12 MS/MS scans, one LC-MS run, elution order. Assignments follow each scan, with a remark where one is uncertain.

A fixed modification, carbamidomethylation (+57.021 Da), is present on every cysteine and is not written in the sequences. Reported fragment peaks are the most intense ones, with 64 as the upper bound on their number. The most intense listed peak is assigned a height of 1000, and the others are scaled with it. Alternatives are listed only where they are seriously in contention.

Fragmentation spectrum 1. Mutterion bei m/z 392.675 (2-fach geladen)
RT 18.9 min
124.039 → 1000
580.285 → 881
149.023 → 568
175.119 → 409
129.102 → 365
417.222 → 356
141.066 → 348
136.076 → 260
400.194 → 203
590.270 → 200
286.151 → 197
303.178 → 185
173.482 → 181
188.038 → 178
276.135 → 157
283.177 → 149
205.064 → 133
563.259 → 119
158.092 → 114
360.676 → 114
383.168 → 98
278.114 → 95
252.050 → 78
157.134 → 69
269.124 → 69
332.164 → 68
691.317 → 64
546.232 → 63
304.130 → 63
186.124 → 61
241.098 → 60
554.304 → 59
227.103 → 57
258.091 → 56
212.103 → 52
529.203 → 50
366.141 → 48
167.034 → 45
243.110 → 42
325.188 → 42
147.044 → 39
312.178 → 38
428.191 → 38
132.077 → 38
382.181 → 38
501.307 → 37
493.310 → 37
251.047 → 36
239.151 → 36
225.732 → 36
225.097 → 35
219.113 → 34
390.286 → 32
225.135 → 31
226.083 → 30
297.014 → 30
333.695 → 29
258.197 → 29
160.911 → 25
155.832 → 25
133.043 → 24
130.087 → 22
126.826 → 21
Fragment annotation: 175.119 is y1 +R, 219.113 is b2 +AF, 276.135 is b3 +G, 158.092 is y1-17, 133.043 is Imm-C(cam)
Possible sequences:
#1 AFGCSSR (medium, 70%)

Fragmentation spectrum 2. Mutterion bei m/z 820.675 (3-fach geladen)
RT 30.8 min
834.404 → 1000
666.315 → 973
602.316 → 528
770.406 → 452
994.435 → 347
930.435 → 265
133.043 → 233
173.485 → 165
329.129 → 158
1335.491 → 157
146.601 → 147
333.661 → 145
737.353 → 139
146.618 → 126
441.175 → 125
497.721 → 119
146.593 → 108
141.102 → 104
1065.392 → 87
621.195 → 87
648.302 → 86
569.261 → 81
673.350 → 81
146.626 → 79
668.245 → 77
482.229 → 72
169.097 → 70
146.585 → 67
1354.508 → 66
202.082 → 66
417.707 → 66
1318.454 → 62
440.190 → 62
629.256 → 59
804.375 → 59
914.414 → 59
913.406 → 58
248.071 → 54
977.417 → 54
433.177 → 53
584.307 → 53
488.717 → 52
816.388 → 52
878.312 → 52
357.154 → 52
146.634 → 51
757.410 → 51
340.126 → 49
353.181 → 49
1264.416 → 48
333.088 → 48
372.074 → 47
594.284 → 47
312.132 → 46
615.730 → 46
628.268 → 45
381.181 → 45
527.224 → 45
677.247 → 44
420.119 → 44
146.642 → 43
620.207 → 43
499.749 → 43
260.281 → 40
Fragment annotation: 381.181 is y3 +M(ox)SK, 482.229 is y4 +T, 569.261 is y5 +S, 666.315 is y6 +P, 333.661 is y6(2+), 737.353 is y7 +A, 834.404 is y8 +P, 417.707 is y8(2+), 994.435 is y9 +C, 497.721 is y9(2+), 357.154 is b5, 1065.392 is b12, 602.316 is y6-64, 648.302 is y6-18, 673.350 is y7-64, 770.406 is y8-64, 816.388 is y8-18, 930.435 is y9-64, 977.417 is y9-17, 488.717 is y9-18(2+), 340.126 is b5-17, 440.190 is b6-18, 441.175 is b6-17, 527.224 is b7-18, 628.268 is b8-18, 629.256 is b8-17, 1335.491 is b15-18, 141.102 is internal PA-28, 169.097 is internal PA, 202.082 is internal SN, 248.071 is internal SC, 329.129 is internal CPA, 333.088 is internal CGD, 353.181 is internal PAPS, 420.119 is internal SCGD, 433.177 is internal PSTM(ox), 133.043 is Imm-C(cam)
Possible sequences:
#1 GGAGNTSTSCGDSNSICPAPSTM(ox)SK (fairly high, 90%)
Molecular formula: C93H154N30O42S3
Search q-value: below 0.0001
Protein: Ribose-5-phosphate isomerase (RPIA, P49247)
Residues the ladder does not order: G1-N5, T6-D12, S13-I16, M23-K25

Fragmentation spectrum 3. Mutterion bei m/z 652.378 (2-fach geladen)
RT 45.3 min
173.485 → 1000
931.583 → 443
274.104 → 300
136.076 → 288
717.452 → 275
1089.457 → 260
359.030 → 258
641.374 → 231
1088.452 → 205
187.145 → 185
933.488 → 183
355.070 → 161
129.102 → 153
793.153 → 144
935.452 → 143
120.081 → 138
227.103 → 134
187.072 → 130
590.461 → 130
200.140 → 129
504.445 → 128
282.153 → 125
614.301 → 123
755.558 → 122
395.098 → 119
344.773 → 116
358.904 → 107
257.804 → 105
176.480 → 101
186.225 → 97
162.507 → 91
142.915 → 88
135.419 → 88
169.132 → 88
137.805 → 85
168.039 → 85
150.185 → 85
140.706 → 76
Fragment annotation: 717.452 is y6, 931.583 is y8 +TI, 274.104 is b3 +SGE, 129.102 is y1-18
Possible sequences:
#1 SGEVTISIELKK (fairly high, 90%)
Molecular formula: C57H102N14O20
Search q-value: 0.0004
Protein: Endoribonuclease Dicer (DICER1, Q9UPY3)
Residues the ladder does not order: S1-E3, T5-I6, S7-K12

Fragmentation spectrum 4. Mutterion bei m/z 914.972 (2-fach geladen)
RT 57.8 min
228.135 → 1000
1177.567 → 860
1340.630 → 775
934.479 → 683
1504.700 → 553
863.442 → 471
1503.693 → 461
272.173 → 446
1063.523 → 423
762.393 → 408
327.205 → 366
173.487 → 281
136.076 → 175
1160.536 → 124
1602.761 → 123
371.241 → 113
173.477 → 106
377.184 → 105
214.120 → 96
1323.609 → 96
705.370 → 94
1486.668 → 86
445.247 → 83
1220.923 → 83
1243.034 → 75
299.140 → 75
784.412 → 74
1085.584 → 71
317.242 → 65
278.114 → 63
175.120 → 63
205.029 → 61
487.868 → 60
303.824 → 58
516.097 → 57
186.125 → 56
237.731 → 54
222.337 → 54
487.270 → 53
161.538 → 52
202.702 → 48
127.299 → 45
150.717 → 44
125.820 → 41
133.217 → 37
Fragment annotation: 175.120 is y1 +R, 272.173 is y2 +P, 371.241 is y3 +V, 228.135 is b2 +IN, 327.205 is b3 +V, 136.076 is Imm-Y
Possible sequences:
#1 INVHHHEASGGRYVPR (fairly high, 90%)
Molecular formula: C79H121N29O22
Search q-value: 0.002
Protein: Tubulin beta 8B (TUBB8B, A6NNZ2)
Residues the ladder does not order: I1-N2, H4-Y13

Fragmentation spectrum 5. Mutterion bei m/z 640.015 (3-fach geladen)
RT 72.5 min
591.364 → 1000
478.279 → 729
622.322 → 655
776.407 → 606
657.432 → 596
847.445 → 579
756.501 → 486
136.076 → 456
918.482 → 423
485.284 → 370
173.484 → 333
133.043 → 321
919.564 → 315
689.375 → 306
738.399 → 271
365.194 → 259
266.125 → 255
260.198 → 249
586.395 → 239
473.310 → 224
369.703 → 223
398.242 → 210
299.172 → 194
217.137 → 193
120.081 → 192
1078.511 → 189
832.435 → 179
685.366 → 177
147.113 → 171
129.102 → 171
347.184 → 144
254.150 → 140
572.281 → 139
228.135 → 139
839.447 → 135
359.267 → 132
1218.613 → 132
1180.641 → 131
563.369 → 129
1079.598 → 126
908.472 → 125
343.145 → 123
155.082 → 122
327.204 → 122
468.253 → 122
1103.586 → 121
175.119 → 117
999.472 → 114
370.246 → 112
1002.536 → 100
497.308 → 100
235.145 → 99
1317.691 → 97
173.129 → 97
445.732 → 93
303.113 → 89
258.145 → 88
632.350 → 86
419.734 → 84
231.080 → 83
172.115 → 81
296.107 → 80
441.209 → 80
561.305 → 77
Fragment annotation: 147.113 is y1 +K, 260.198 is y2 +L, 359.267 is y3 +V, 473.310 is y4 +N, 586.395 is y5 +L, 657.432 is y6 +A, 756.501 is y7 +V, 919.564 is y8 +Y, 1079.598 is y9 +C, 1180.641 is y10 +T, 266.125 is b2 +HQ, 365.194 is b3 +V, 478.279 is b4 +L, 591.364 is b5 +I, 738.399 is b6 +M(ox), 369.703 is b6(2+), 839.447 is b7 +T, 999.472 is b8 +C, 129.102 is y1-18, 347.184 is b3-18, 563.369 is a5, 228.135 is internal QV, 299.172 is internal ALN, 327.204 is internal LNV, 398.242 is internal VALN, 133.043 is Imm-C(cam), 136.076 is Imm-Y
Possible sequences:
#1 HQVLIM(ox)TCYVALNVLK (high, 99%)
Molecular formula: C86H144N22O23S2
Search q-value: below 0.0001
Protein: Endoribonuclease Dicer (DICER1, Q9UPY3)
Residues the ladder does not order: H1-Q2

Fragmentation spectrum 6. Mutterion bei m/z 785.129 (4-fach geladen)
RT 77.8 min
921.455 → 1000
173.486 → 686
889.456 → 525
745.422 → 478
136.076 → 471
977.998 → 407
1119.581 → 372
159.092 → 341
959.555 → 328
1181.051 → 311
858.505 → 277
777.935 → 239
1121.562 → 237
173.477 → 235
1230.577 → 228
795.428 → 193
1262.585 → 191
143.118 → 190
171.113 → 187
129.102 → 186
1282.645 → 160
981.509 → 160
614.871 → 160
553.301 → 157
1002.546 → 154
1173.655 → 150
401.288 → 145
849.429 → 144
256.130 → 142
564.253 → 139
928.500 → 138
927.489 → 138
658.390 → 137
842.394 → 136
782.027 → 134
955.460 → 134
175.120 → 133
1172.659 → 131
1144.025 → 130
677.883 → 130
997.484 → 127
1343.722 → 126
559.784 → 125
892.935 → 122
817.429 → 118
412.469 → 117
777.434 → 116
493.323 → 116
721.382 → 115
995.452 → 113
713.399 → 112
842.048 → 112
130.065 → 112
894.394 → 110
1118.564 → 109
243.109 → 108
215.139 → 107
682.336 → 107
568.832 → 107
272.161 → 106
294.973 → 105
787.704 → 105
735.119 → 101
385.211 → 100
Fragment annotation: 553.301 is y5, 682.336 is y6 +E, 795.428 is y7 +L, 981.509 is y8 +W, 1118.564 is y9 +H, 559.784 is y9(2+), 995.452 is y16(2+), 1181.051 is y20(2+), 787.704 is y20(3+), 1262.585 is y21(2+) +Y, 842.048 is y21(3+), 171.113 is b2 +VA, 272.161 is b3 +T, 921.455 is b10, 129.102 is y1-18, 1144.025 is y19-17(2+), 1230.577 is y21-64(2+), 143.118 is a2, 136.076 is Imm-Y, 159.092 is Imm-W
Possible sequences:
#1 VATTAGLYGSNLM(ox)EHTEIDHWLEFSATK (fairly high, 90%)
Molecular formula: C139H209N35O46S
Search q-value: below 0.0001
Protein: Bifunctional glutamate/proline--tRNA ligase (EPRS1, P07814)
Residues the ladder does not order: V1-A2, T4-L7, G9-S10, N11-L12, M13-D19, F24-K28

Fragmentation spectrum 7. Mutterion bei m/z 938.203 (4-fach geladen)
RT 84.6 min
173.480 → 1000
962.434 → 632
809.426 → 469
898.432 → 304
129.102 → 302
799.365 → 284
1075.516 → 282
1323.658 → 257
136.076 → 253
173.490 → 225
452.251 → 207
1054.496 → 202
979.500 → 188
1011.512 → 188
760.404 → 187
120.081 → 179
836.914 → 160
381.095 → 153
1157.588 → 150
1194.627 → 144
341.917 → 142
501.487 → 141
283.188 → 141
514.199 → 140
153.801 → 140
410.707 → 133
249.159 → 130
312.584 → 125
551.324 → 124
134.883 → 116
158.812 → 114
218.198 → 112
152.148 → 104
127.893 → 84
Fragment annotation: 799.365 is y6, 962.434 is y7 +Y, 1075.516 is y8 +L, 760.404 is b7, 1054.496 is b9 +M(ox)F, 979.500 is b18(2+), 129.102 is y1-18, 898.432 is y7-64, 1011.512 is y8-64, 249.159 is a2, 120.081 is Imm-F, 136.076 is Imm-Y
Possible sequences:
#1 YLKPSGNM(ox)FPTIGDVHLAPFTDEQLYM(ox)EQFTK (low, 60%)

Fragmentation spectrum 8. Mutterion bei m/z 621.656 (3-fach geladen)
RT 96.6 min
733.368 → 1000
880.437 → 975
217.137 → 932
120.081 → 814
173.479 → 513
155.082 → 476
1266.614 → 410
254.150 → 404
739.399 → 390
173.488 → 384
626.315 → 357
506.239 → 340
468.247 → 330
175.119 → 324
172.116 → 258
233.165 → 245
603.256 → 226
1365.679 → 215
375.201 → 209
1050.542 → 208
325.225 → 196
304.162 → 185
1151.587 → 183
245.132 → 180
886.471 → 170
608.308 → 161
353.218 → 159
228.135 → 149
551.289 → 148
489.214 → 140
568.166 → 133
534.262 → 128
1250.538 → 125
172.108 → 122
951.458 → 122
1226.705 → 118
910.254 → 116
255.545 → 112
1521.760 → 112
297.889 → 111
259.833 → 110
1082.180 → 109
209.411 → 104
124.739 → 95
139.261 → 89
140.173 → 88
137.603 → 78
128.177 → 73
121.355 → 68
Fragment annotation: 175.119 is y1 +R, 304.162 is y2 +E, 375.201 is y3 +A, 506.239 is y4 +M, 733.368 is y6 +IN, 880.437 is y7 +F, 1050.542 is y9 +GL, 1151.587 is y10 +T, 1266.614 is y11 +D, 1365.679 is y12 +V, 245.132 is b2 +MI, 489.214 is y4-17, 603.256 is y5-17, 217.137 is a2, 155.082 is internal PG, 228.135 is internal IN, 254.150 is internal PGV, 353.218 is internal PGVV, 468.247 is internal PGVVD, 120.081 is Imm-F
Possible sequences:
#1 MIPGVVDTGLFINMAER (high, 99%)
Molecular formula: C82H135N21O24S2
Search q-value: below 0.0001
Protein: Ribose-5-phosphate isomerase (RPIA, P49247)
Residues the ladder does not order: M1-I2, P3-V5, G9-L10, I12-N13

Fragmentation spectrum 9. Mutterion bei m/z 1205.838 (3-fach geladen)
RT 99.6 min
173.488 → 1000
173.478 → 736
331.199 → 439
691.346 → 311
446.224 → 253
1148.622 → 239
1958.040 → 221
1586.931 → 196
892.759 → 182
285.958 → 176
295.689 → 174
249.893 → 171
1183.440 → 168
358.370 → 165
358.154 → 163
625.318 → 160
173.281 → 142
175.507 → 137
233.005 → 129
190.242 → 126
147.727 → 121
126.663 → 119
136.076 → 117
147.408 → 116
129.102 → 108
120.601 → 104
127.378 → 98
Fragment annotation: 331.199 is y3 +PSK, 446.224 is y4 +D, 691.346 is b7, 129.102 is y1-18, 136.076 is Imm-Y
Possible sequences:
#1 KSSLGSMPFSSDFEDFDYSSWDAM(ox)CYLDPSK (low, 60%)

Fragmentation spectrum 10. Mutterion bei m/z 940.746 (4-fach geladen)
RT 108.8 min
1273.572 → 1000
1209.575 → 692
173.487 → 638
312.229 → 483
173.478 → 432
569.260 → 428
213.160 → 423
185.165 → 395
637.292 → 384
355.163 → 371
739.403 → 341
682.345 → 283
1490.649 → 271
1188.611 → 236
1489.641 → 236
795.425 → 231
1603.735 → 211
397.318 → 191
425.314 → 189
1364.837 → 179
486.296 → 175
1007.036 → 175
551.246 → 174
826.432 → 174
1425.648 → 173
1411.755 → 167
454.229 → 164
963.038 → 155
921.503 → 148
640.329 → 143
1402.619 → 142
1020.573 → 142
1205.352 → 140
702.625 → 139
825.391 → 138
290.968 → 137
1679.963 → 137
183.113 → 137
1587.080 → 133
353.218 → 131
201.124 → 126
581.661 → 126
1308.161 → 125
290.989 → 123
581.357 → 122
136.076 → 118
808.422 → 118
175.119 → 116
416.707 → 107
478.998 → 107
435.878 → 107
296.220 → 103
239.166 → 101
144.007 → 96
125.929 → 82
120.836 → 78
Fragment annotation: 175.119 is y1 +R, 825.391 is y6, 1273.572 is y10, 637.292 is y10(2+), 1402.619 is y11 +E, 1489.641 is y12 +S, 213.160 is b2 +IV, 312.229 is b3 +V, 425.314 is b4 +I, 1209.575 is y10-64, 1425.648 is y12-64, 185.165 is a2, 397.318 is a4, 355.163 is internal PEQ, 454.229 is internal PEQV, 569.260 is internal PEQVD, 640.329 is internal PGKVEE, 682.345 is internal PEQVDI, 136.076 is Imm-Y, 1490.649 is y12 isotope
Possible sequences:
#1 IVVIPGKVEEVSLPEQVDIIISEPMGYM(ox)LFNER (fairly high, 85%)
Molecular formula: C170H275N39O52S2
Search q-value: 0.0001
Protein: Histone-arginine methyltransferase CARM1 (CARM1, Q86X55)
Residues the ladder does not order: I1-V2, P5-I21, P24-Y27, M28-E32

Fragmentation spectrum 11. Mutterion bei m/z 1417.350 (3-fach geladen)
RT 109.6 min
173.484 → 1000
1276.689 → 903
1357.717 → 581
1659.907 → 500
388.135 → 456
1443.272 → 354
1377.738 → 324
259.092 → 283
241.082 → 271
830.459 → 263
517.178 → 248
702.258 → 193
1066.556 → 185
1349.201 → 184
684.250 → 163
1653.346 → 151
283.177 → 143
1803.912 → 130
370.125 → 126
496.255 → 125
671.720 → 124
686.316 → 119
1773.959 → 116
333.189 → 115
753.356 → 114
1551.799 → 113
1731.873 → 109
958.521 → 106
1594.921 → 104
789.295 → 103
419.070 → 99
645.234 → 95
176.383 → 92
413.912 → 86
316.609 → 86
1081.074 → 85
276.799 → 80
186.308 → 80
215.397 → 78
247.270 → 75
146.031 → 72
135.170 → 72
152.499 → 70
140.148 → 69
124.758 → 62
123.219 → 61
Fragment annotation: 333.189 is y3 +GTR, 496.255 is y4 +Y, 753.356 is y6 +QE, 1066.556 is y9 +SLL, 1276.689 is y11 +PI, 1377.738 is y12 +T, 1659.907 is y15 +PGK, 830.459 is y15(2+), 1773.959 is y16 +N, 958.521 is y18(2+) +AA, 1357.717 is y25(2+), 259.092 is b2 +(ac)-SE, 388.135 is b3 +E, 517.178 is b4 +E, 645.234 is b5 +Q, 702.258 is b6 +G, 789.295 is b7 +S, 1349.201 is y25-17(2+), 241.082 is b2-18, 370.125 is b3-18, 684.250 is b6-18, 283.177 is internal PGK, 686.316 is internal PSIEQM
Possible sequences:
#1 (ac)-SEEEQGSGTTTGCGLPSIEQMLAANPGKTPISLLQEYGTR (fairly high, 90%)
Molecular formula: C178H289N49O67S2
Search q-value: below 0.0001
Protein: RISC-loading complex subunit TARBP2 (TARBP2, Q15633)
Residues the ladder does not order: S1-E2, G8-L15, P16-L22, P26-K28, P30-I31, S32-L34, Q35-E36, G38-R40

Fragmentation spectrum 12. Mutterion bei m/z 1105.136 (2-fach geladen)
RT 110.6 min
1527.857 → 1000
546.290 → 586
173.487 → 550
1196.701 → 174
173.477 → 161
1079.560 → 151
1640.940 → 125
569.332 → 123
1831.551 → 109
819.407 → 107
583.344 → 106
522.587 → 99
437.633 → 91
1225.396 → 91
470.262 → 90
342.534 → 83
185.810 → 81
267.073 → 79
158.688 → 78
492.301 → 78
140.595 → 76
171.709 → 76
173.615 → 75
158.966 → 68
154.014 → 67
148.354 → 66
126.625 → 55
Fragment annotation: 1196.701 is y12, 1527.857 is y15 +PFS, 1640.940 is y16 +L, 470.262 is b5, 569.332 is b6 +V
Possible sequences:
#1 VLGEAVLPFSPALAEVTLGIGR (low, 60%)

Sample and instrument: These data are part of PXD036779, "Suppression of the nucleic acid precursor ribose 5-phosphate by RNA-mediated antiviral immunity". Organism of origin: Homo sapiens. GFP-Trap capture from RIPA lysates; TCEP/CAA reduction-alkylation, trypsin digestion; nanoLC on Acclaim PepMap C18 (50 cm), 98 min gradient; Orbitrap Fusion Tribrid, DDA; Byonic search for phosphosites. Recorded for this sample: strain: HEK293 (PKR suppressed); material: cells; time: 48 h after transfection; extract: GFP-Trap pull-down, tryptic digest. Protease used: trypsin. The spectra were recorded on Orbitrap Fusion.